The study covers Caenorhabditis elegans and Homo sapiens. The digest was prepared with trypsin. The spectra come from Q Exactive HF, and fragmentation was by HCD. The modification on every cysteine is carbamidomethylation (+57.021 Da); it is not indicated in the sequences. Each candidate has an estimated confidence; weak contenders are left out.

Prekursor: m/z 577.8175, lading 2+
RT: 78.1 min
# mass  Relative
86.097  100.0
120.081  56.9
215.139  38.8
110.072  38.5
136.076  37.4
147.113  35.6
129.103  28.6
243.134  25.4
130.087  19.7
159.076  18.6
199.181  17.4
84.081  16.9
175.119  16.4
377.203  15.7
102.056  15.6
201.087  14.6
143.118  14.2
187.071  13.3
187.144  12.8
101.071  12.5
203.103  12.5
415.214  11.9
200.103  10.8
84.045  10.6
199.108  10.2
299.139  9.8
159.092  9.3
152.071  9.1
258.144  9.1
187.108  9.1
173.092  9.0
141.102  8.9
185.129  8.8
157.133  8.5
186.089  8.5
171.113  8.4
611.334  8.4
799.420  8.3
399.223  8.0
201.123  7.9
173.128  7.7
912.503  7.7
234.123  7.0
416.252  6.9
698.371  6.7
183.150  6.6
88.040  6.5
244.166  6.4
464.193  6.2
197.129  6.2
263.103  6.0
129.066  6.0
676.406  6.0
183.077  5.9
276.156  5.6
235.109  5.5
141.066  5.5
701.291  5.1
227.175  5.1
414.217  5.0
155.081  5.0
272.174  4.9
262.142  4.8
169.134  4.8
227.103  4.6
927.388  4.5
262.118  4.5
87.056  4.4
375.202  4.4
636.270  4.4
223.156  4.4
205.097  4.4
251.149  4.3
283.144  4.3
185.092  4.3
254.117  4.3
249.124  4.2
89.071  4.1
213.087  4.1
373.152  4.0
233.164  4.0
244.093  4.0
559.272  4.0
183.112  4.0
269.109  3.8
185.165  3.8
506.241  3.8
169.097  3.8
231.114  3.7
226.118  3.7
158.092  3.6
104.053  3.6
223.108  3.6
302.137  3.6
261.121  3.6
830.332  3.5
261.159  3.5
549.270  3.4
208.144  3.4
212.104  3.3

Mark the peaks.
86.097 = imm. L/I | 215.139 = a2 | 110.072 = imm. H | 147.113 = y1 | 129.103 = y1-H2O | 243.134 = b2 | 130.087 = y1-NH3 | 84.081 = imm. K-NH3 | 102.056 = imm. E | 415.214 = y3 | 84.045 = imm. E-H2O | 611.334 = y5 | 799.420 = y7 | 399.223 = int LTSP | 912.503 = y8 | 698.371 = y6 | 104.053 = imm. M

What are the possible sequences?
{"LELTSPVHMK": "secure, 98%"}

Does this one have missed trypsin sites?
No site was missed.

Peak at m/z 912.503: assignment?
m/z: 912.503 | Ion: y8 | Description: the last 8 residues (LTSPVHMK), charge 1+